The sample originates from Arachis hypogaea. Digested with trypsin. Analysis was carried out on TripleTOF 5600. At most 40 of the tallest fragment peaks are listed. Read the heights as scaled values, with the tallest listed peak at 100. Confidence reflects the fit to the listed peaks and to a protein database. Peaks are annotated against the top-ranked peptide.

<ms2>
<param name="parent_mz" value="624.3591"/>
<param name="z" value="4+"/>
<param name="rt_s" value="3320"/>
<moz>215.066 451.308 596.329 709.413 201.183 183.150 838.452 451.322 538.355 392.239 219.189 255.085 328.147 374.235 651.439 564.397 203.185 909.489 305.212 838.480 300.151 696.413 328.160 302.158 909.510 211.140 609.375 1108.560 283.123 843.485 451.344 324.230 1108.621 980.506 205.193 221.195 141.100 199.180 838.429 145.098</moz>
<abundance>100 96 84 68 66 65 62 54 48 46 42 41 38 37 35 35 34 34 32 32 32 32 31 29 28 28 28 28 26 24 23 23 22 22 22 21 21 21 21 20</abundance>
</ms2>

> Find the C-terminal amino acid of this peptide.
Lysine (K).

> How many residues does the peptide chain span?
Number of residues: 18.

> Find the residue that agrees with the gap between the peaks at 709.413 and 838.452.
The step is 129.039; glutamate (E) has residue mass 129.043 and matches it.

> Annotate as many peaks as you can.
451.32 y1 | 564.40 y2 | 651.44 y3 | 392.24 b1 | 596.33 b3 | 709.41 b4 | 838.45 b5 | 909.49 b6 | 980.51 b7 | 300.15 GLE internal | 324.23 PIL internal | 305.21 whole tag

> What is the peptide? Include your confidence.
[iTRAQ8plex]-SFGLEAAQVAEPILLSIK[iTRAQ8plex] (almost certain)

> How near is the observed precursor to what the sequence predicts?
Error in ppm: -23.8 (calculated m/z 624.3740).